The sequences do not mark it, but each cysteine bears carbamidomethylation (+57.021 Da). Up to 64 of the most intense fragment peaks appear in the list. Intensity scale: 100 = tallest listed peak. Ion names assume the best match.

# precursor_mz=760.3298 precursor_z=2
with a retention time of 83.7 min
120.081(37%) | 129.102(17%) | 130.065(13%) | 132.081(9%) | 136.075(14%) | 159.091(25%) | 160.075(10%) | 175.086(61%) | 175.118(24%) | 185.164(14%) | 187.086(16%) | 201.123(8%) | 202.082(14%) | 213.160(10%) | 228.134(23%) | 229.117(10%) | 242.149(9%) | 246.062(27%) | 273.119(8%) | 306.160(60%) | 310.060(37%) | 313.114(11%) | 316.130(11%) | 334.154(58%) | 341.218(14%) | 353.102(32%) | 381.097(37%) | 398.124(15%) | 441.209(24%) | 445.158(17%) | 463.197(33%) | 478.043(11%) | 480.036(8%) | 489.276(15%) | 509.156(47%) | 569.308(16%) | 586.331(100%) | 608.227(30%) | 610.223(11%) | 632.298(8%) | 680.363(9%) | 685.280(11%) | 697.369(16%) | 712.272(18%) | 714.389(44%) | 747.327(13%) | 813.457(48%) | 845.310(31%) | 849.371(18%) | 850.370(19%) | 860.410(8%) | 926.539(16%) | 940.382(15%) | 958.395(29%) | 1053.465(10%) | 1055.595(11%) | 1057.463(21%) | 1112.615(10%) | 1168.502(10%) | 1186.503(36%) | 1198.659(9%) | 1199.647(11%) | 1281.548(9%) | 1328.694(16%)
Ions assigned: 120.081 imm(F), 159.091 imm(W), 229.117 y2-H2O, 306.160 a2, 334.154 b2, 441.209 y4, 463.197 b3, 685.280 y6, 845.310 y7, 940.382 y8-H2O, 958.395 y8, 1057.463 y9, 1168.502 y10-H2O, 1186.503 y10
Match: FWEVICDEHGID (99%)
Formula: C68H94N16O22S | Calculated mass: 1518.6449 Da | Precursor error: +0.1 ppm | Matched intensity: 29% | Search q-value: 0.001 | Neutral mass: 1518.645 Da | Order not shown by the fragments: F1-W2, D7-E8, H9-D12

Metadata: Organism(s): Arabidopsis thaliana. Two-week-old PRR9:PRR9-GFP seedlings, 5 h blue light; GFP-Trap immunoprecipitation, on-bead trypsin digestion; 20 cm EASY-Spray C18 nanoLC, 75 min gradient; Orbitrap Fusion Lumos DDA with HCD; Proteome Discoverer 2.4 with phosphorylation as variable modification. Experimental condition: genotype: PRR9:PRR9-GFP transgenic; material: seedlings; treatment: blue light 40 µmol m-2 s-1; time: 5 h blue light from ZT0 (ZT5); medium: MS medium with 3% sucrose; extract: GFP-Trap immunoprecipitation of PRR9-GFP, on-bead trypsin digest. Digestion: trypsin. For these measurements the instrument was Orbitrap Fusion Lumos and fragmentation was done by HCD.